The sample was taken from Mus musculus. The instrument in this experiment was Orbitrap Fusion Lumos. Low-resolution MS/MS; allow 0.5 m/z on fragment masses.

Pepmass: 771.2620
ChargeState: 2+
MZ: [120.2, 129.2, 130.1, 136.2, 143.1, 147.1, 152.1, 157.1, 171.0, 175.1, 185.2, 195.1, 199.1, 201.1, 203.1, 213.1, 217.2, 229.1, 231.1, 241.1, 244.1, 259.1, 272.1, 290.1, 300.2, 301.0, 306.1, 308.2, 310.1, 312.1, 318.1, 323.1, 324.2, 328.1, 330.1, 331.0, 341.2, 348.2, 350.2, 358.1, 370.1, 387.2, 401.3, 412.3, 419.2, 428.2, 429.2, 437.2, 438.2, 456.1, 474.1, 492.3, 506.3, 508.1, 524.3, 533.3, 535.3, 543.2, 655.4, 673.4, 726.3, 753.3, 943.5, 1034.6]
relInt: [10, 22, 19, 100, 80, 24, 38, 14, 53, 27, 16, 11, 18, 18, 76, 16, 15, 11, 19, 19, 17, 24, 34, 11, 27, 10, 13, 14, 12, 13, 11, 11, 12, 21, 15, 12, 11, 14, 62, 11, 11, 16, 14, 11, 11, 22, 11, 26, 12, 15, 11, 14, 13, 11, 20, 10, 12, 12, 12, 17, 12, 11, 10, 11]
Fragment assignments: 535.3 is y4, 171.0 is b2 +AV, 300.2 is b3 +E, 203.1 is y2-H3PO4, 350.2 is y3-H3PO4, 437.2 is y4-H3PO4, 524.3 is y5-H3PO4, 726.3 is y7-H3PO4, 143.1 is a2, 272.1 is a3, 401.3 is a4, 120.2 is imm. F
Matches:
  AVEESSDSDSSFS(ph)D, 0.95
Mods: phosphorylation on S13
Formula: C57H85N14O34P
Error: +0.3 ppm
Bond coverage: 3 of 13
Protein: WASH complex subunit 3 (Washc3, Q9CR27)
Protein positions: 181-194
Organism: Mus musculus
Residues whose order the peaks leave open: A1-V2, E4-S10, S11-D14